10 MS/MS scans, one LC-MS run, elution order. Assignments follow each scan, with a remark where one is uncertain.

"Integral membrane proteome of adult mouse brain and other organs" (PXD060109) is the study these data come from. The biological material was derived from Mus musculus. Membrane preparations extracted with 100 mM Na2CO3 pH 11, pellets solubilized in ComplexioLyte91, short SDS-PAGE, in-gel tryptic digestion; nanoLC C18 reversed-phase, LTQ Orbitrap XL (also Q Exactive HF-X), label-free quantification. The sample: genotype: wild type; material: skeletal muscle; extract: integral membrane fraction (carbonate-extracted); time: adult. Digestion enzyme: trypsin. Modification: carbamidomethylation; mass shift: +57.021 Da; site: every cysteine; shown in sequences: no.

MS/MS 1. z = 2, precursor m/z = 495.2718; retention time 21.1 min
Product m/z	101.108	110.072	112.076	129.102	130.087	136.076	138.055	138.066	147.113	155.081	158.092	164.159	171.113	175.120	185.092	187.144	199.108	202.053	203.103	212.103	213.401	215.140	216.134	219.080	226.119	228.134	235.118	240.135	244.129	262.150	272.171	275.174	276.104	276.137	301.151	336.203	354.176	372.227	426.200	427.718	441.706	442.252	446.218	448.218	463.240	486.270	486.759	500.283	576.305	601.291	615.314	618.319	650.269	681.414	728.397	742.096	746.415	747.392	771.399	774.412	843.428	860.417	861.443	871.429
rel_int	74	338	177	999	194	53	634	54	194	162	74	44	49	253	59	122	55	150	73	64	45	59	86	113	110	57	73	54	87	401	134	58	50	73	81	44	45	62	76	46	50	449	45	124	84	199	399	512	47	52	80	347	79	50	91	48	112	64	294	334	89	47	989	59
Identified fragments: 175.120 y1 +R | 262.150 y2 +S | 448.218 y4 +GE | 618.319 y6 +GL | 774.412 y7 +K[Formyl] | 861.443 y8 +S | 216.134 b2 +KS | 372.227 b3 +K[Formyl] | 728.397 b7 | 158.092 y1-NH3 | 601.291 y6-NH3 | 301.151 y6-NH3^2 | 843.428 y8-H2O | 199.108 b2-NH3 | 101.108 a1 | 486.270 precursor-H2O^2 | 486.759 precursor-NH3^2 | 228.134 GLG internal
Sequence: KSK[Formyl]GLGESR (60%) or KS[Formyl]KGLGESR (30%)
Species: Mus musculus

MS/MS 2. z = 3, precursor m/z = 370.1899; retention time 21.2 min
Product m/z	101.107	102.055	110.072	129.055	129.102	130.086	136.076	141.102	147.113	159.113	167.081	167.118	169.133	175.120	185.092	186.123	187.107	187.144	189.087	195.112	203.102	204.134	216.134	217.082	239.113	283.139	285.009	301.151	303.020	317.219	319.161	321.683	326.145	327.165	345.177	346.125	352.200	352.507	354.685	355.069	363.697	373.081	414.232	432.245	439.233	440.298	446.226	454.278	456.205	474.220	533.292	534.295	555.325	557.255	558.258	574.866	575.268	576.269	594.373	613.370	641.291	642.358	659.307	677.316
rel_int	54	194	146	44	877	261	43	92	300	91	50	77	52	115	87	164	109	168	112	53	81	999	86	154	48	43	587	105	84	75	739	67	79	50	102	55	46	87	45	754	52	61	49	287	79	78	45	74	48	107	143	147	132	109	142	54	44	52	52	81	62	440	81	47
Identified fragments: 147.113 y1 +K | 204.134 y2 +G | 319.161 y3 +D | 432.245 y4 +I | 533.292 y5 +T | 216.134 b2 +KS | 345.177 b3 +E | 474.220 b4 +E | 575.268 b5 +T | 129.102 y1-H2O | 130.086 y1-NH3 | 186.123 y2-H2O | 187.107 y2-NH3 | 301.151 y3-H2O | 414.232 y4-H2O | 327.165 b3-H2O | 456.205 b4-H2O | 557.255 b5-H2O | 101.107 a1 | 446.226 a4 | 346.125 SEE internal | 102.055 imm(E) | 534.295 y5 13C | 558.258 b5-H2O 13C | 576.269 b5 13C
Sequence: KSEETTIDGK via the M+1 peak (99%)
Matched intensity: 54%
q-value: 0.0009
Species: Mus musculus
Order not fixed by the main ion series: K1-S2

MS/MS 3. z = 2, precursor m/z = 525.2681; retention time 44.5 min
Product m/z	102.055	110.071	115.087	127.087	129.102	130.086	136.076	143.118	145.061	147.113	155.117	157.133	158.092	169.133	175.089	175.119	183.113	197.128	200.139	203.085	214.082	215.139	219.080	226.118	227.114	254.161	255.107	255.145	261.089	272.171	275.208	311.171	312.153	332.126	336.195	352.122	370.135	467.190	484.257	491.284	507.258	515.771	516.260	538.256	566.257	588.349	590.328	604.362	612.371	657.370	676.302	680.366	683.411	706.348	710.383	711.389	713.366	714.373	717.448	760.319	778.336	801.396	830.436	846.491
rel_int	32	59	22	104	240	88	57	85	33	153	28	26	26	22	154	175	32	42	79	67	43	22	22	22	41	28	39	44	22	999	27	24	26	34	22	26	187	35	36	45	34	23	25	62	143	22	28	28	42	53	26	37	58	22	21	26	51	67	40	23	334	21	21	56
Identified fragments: nothing assigned
Sequence: not identified

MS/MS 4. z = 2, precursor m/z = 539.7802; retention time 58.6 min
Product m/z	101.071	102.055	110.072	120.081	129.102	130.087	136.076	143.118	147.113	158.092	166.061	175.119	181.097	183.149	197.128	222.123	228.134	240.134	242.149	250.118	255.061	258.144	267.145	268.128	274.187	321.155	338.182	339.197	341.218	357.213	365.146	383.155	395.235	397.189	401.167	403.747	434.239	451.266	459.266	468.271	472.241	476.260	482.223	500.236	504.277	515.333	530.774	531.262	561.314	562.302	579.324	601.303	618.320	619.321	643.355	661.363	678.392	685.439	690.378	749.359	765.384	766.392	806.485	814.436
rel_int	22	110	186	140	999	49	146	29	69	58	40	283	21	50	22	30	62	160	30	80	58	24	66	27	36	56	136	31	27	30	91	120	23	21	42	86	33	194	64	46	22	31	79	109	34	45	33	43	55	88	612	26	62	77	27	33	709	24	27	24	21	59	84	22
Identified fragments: 175.119 y1 +R | 338.182 y2 +Y | 451.266 y3 +L | 579.324 y4 +Q | 678.392 y5 +V | 806.485 y6 +K | 403.747 y6^2 | 468.271 y7^2 +E | 401.167 b3 +[Formyl]-DEK | 500.236 b4 +V | 158.092 y1-NH3 | 321.155 y2-NH3 | 434.239 y3-NH3 | 561.314 y4-H2O | 562.302 y4-NH3 | 661.363 y5-NH3 | 395.235 y6-NH3^2 | 459.266 y7-H2O^2 | 255.061 b2-H2O | 383.155 b3-H2O | 482.223 b4-H2O | 472.241 a4 | 530.774 precursor-H2O^2 | 531.262 precursor-NH3^2 | 228.134 VQ internal | 240.134 EK-H2O internal | 242.149 QL internal | 258.144 EK internal | 341.218 VQL internal | 357.213 EKV internal | 504.277 VQLY internal | 101.071 imm(Q) | 102.055 imm(E) | 136.076 imm(Y)
Sequence: [Formyl]-DEKVQLYR (90%)
Precursor error: +0.3 ppm
Matched intensity: 60%
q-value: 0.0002
Species: Mus musculus
Order not fixed by the main ion series: none

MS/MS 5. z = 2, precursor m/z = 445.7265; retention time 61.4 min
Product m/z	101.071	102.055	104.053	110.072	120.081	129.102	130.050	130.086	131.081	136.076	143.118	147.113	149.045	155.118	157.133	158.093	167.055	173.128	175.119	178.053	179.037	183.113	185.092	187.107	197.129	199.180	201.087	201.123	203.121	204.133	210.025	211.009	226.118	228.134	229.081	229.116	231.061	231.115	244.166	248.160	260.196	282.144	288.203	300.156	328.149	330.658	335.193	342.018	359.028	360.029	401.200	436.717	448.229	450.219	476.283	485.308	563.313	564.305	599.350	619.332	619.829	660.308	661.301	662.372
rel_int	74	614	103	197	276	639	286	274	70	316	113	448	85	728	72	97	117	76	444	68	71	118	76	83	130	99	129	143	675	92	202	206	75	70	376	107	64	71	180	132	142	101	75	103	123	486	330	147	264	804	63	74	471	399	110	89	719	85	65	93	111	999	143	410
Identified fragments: 147.113 y1 +K | 248.160 y2 +T | 335.193 y3 +S | 450.219 y4 +D | 662.372 y6 +VL | 229.081 b2 +[Formyl]-AE | 328.149 b3 +V | 129.102 y1-H2O | 130.086 y1-NH3 | 201.087 a2 | 300.156 a3 | 436.717 precursor-H2O^2 | 102.055 imm(E)
Sequence: [Formyl]-AEVLDSTK (85%)
Precursor error: -0.9 ppm
Matched intensity: 28%
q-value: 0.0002
Species: Mus musculus
Order not fixed by the main ion series: A1-E2

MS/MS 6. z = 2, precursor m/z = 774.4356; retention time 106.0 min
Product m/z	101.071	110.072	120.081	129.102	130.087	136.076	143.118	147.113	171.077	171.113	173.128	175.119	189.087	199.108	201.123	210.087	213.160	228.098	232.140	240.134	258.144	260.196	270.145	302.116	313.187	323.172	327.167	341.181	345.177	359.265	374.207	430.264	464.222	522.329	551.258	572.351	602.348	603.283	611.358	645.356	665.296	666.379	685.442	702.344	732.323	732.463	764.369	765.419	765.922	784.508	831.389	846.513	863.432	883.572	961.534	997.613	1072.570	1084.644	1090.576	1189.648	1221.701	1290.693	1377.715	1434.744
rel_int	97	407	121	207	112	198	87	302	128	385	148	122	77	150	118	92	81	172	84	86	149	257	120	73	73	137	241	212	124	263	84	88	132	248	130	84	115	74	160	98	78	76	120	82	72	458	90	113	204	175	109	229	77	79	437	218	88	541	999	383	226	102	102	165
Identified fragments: 175.119 y1 +R | 232.140 y2 +G | 572.351 y5 +NLI | 685.442 y6 +I | 784.508 y7 +V | 883.572 y8 +V | 997.613 y9 +N | 1084.644 y10 +S | 1221.701 y11 +H | 611.358 y11^2 | 199.108 b2 +[Formyl]-AV | 327.167 b3 +Q | 464.222 b4 +H | 551.258 b5 +S | 665.296 b6 +N | 764.369 b7 +V | 863.432 b8 +V | 1090.576 b10 +IN | 602.348 y11-H2O^2 | 666.379 y12-H2O^2 | 1072.570 b10-H2O | 171.113 a2 | 765.419 precursor-H2O^2 | 765.922 precursor-NH3^2 | 213.160 VI internal | 313.187 NVV internal | 101.071 imm(Q) | 110.072 imm(H)
Sequence: [Formyl]-AVQHSNVVINLIGR (80%)

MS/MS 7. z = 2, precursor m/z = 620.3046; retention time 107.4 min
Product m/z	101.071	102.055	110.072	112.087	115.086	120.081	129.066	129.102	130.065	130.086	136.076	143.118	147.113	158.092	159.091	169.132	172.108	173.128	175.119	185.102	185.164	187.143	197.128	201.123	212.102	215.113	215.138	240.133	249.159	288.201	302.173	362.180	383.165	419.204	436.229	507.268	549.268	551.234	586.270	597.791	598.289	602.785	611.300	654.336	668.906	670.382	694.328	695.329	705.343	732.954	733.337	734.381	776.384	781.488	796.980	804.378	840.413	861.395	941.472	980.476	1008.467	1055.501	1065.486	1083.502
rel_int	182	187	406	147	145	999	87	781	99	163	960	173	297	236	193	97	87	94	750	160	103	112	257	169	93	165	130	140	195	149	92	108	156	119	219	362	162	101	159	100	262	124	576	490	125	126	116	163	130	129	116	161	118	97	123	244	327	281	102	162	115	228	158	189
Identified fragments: 175.119 y1 +R | 436.229 y4 +GFG | 507.268 y5 +A | 654.336 y6 +F | 840.413 y7 +W | 941.472 y8 +T | 1055.501 y10 +GG | 185.102 b1 +[Formyl]-R | 586.270 b5 | 733.337 b6 +F | 804.378 b7 +A | 861.395 b8 +G | 1008.467 b9 +F | 1065.486 b10 +G | 158.092 y1-NH3 | 215.113 y2-NH3 | 362.180 y3-NH3 | 419.204 y4-NH3 | 980.476 y9-H2O | 383.165 b4-NH3 | 705.343 a6 | 776.384 a7 | 611.300 precursor-H2O^2 | 101.071 AG-CO internal | 129.066 AG internal | 112.087 imm(R-NH3) | 120.081 imm(F) | 159.091 imm(W)
Sequence: [Formyl]-RGGTWFAGFGR (85%)
Precursor error: +0.1 ppm
Matched intensity: 51%
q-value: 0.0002
Species: Mus musculus
Order not fixed by the main ion series: none

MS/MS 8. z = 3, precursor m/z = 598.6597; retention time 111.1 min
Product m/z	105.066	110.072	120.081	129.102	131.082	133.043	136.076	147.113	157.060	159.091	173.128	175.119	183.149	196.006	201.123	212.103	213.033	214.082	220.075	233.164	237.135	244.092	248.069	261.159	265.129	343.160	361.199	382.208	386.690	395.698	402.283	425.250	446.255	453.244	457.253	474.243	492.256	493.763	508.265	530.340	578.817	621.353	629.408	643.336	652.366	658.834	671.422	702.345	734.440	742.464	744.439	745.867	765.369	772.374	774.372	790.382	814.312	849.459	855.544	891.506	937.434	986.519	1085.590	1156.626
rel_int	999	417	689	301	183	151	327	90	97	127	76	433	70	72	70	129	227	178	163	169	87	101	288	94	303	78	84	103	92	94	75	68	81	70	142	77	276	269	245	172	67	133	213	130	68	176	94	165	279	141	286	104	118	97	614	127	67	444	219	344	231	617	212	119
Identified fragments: 175.119 y1 +R | 402.283 y3 +VK | 530.340 y4 +Q | 629.408 y5 +V | 744.439 y6 +D | 891.506 y7 +F | 446.255 y7^2 | 265.129 b2 +[Formyl]-VH | 492.256 b4 +IN | 790.382 b7 +PNS | 395.698 b7^2 | 474.243 b4-H2O | 772.374 b7-H2O | 386.690 b7-H2O^2 | 237.135 a2 | 343.160 DVQ internal | 110.072 imm(H) | 120.081 imm(F)
Sequence: [Formyl]-VHINPNSLFDVQVKR (85%)
Precursor error: -0.6 ppm
Matched intensity: 31%
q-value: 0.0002
Order not fixed by the main ion series: V1-H2, I3-N4, P5-S7, V13-K14

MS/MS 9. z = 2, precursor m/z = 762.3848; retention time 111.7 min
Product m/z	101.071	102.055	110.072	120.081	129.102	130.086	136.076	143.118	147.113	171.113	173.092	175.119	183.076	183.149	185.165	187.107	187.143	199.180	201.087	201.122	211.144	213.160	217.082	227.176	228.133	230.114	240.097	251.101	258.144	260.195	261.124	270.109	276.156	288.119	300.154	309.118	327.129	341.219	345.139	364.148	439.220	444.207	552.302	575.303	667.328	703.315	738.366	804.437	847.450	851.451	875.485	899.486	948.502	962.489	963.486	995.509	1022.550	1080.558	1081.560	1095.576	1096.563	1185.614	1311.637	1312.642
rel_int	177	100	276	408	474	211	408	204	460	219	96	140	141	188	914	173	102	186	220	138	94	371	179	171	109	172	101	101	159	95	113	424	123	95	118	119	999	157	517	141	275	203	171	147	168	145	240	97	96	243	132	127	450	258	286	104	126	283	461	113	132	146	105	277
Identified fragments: 147.113 y1 +K | 276.156 y2 +E | 439.220 y3 +Y | 552.302 y4 +I | 667.328 y5 +D | 738.366 y6 +A | 851.451 y7 +L | 1080.558 y9 +TQ | 201.087 b2 +[Formyl]-TA | 288.119 b3 +S | 345.139 b4 +G | 444.207 b5 +V | 129.102 y1-H2O | 130.086 y1-NH3 | 258.144 y2-H2O | 962.489 y8-NH3 | 183.076 b2-H2O | 270.109 b3-H2O | 327.129 b4-H2O | 102.055 a1 | 173.092 a2 | 201.122 VT internal | 230.114 TQ internal | 300.154 LAD internal | 101.071 imm(Q) | 136.076 imm(Y) | 963.486 y8-NH3 13C
Sequence: [Formyl]-TASGVTQLADIYEK (90%)
Precursor error: +2.3 ppm
Matched intensity: 50%
Species: Mus musculus
Order not fixed by the main ion series: T1-A2, T6-Q7

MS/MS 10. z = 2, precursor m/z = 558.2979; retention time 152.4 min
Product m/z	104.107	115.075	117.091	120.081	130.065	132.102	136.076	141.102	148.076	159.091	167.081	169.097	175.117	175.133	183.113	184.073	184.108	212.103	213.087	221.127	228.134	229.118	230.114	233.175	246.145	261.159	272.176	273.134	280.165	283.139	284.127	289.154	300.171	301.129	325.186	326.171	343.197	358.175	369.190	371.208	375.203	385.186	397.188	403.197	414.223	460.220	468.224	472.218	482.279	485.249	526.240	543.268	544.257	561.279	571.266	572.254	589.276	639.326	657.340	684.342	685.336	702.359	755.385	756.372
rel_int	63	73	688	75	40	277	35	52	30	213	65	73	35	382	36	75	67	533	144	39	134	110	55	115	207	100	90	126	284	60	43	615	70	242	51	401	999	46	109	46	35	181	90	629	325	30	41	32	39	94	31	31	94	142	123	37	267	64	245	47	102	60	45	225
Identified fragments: nothing assigned
Sequence: unidentified